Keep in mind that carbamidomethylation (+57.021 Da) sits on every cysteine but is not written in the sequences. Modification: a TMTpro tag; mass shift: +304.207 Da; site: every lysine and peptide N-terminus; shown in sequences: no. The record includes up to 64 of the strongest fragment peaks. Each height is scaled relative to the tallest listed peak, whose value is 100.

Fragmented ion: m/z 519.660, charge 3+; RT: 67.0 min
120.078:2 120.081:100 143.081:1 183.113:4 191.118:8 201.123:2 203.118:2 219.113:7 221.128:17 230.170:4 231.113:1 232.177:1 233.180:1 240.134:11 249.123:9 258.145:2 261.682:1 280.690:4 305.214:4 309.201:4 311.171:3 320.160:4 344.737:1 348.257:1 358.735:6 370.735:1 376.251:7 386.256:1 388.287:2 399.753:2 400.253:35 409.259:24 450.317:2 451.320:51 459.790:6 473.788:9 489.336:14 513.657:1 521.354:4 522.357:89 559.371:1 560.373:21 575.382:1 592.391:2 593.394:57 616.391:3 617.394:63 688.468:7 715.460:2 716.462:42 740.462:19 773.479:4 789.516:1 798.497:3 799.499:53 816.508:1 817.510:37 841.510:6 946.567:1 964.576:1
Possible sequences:
1. ALAGVTFAAK | 0.99
Modifications: only the fixed ones
Monoisotopic mass: 1555.9583 Da
Source protein: BAR/IMD domain-containing adapter protein 2 (Baiap2, Q8BKX1)
Residues: 41-50
Measured neutral mass: 1555.958 Da
Order not shown by the fragments: none
Labelled peaks: y1 451.32, y2 522.36, y2^2+ 261.68, y3 593.39, y4 740.46, y4^2+ 370.74, y5 841.51, b1 376.25, b2 489.34, b3 560.37, b4 617.39, b5 716.46, b6 817.51, b7 964.58, y3-H2O 575.38, b6-H2O 799.50, b7-H2O 946.57, a1 348.26, a5 688.47, a6 789.52, precursor-H2O^3+ 513.66, AA internal 143.08, VT-H2O internal 183.11, FA-CO internal 191.12, VT internal 201.12, FA internal 219.11, TF-CO internal 221.13, TF-H2O internal 231.11, GVT-H2O internal 240.13, TF internal 249.12, GVT internal 258.15, TFA internal 320.16, imm F 120.08, whole tag 305.21

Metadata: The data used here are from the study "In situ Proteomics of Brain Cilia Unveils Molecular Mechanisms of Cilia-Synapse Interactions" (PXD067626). The specimen is from Mus musculus. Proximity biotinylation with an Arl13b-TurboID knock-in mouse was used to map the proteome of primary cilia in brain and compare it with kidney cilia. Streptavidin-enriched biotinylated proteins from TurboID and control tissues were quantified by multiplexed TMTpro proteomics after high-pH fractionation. The peptides result from digestion with trypsin. Fragmentation by HCD.